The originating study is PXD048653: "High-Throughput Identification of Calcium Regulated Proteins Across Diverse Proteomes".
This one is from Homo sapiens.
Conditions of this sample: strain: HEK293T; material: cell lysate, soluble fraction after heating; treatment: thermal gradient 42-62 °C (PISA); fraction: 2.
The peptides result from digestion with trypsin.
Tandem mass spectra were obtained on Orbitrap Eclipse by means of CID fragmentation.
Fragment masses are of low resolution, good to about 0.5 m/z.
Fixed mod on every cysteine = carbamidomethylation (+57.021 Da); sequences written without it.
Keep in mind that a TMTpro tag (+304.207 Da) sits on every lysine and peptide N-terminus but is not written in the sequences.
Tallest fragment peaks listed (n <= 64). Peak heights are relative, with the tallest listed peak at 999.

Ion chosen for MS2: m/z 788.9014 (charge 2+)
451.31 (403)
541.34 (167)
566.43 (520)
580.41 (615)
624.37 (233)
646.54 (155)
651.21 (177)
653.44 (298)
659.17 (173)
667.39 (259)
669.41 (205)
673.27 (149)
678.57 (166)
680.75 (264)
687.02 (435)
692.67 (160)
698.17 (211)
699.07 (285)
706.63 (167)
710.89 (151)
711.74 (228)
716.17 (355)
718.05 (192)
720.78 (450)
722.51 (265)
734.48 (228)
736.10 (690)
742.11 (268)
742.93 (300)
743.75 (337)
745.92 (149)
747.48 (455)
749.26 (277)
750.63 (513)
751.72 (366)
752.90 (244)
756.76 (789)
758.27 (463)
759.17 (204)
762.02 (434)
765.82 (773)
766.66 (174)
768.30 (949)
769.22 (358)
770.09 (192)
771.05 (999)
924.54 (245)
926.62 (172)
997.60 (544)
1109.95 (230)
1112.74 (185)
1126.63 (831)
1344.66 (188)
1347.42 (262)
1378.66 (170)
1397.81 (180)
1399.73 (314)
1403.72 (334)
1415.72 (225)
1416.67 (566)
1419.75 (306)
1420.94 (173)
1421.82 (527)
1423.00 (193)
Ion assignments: 1126.63: b7, 580.41: b2, 997.60: y6, 566.43: y2, 451.31: y1, 653.44: y3, 924.54: b5, 1112.74: y7, 651.21: b3, 926.62: y5
First choice: CDACLSDK - 99%
Chemical formula: C52[13C]14H111N13[15N]4O22S2
Monoisotopic mass: 1575.7882 Da
Precursor error: +0.0 ppm
Bond coverage: 6 of 7
From protein: Rho GTPase-activating protein 29 (ARHGAP29, Q52LW3)
Neutral mass: 1575.788 Da
Order taken from the database: C4-L5